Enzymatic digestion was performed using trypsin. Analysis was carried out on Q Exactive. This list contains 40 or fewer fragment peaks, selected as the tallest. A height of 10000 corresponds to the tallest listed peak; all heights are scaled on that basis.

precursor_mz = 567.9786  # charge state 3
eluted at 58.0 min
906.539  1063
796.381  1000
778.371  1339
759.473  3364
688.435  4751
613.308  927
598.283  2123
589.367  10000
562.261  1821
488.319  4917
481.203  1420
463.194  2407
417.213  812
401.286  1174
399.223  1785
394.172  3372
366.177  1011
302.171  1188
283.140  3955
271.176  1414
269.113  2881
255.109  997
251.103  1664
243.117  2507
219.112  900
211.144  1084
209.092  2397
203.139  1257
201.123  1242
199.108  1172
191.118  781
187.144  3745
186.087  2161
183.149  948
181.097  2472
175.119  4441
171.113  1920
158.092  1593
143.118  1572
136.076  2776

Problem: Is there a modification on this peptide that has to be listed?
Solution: None.

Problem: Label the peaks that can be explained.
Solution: y1 +R (175.119); y3 +LL (401.286); y4 +S (488.319); y5 +T (589.367); y6 +V (688.435); y7 +A (759.473); y8 +F (906.539); b6 (598.283); b8 +PT (796.381); y1-NH3 (158.092); y2-NH3 (271.176); b2-H2O (209.092); b4-H2O (394.172); b5-H2O (481.203); b8-H2O (778.371); a2 (199.108); int AV-CO (143.118); int AV (171.113); int GQ (186.087); int FA-CO (191.118); int VT (201.123); int FA (219.112); int PGQ (283.140); int TSL (302.171); int PTFA (417.213)

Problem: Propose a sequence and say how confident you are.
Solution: EPGQSVPTFAVTSLLR - confident